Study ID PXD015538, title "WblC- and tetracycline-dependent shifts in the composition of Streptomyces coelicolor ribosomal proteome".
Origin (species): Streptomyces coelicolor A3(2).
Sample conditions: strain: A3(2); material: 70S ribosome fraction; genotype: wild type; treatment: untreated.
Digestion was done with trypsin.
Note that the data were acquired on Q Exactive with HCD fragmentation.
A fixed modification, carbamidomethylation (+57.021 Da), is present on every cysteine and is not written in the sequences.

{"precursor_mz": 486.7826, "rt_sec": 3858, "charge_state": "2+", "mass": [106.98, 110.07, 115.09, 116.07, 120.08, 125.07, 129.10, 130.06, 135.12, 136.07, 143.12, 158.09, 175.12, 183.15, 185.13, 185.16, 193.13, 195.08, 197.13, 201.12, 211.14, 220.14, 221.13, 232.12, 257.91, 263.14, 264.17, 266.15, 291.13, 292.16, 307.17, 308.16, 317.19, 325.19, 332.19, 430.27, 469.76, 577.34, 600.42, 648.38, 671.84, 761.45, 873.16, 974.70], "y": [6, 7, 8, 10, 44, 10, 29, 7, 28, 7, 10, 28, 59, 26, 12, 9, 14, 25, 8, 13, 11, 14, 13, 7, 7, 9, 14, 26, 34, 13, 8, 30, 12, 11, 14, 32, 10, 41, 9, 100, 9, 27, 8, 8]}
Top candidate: NPLAFIAAR (99%)
Modifications: none
Chemical formula: C45H73N13O11
Precursor mass error: -4.7 ppm
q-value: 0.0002
Source protein: Integral membrane transport protein (SCO1930, Q9XAC6)
Taxon: Streptomyces coelicolor
Annotated peaks: 120.08 -> imm F | 158.09 -> y1-NH3 | 175.12 -> y1 | 183.15 -> internal PL-CO | 185.13 -> internal LA | 195.08 -> b2-NH3 | 211.14 -> internal PL | 307.17 -> b3-H2O | 308.16 -> b3-NH3 | 317.19 -> y3 | 325.19 -> b3 | 332.19 -> internal LAF | 430.27 -> y4 | 577.34 -> y5 | 648.38 -> y6 | 761.45 -> y7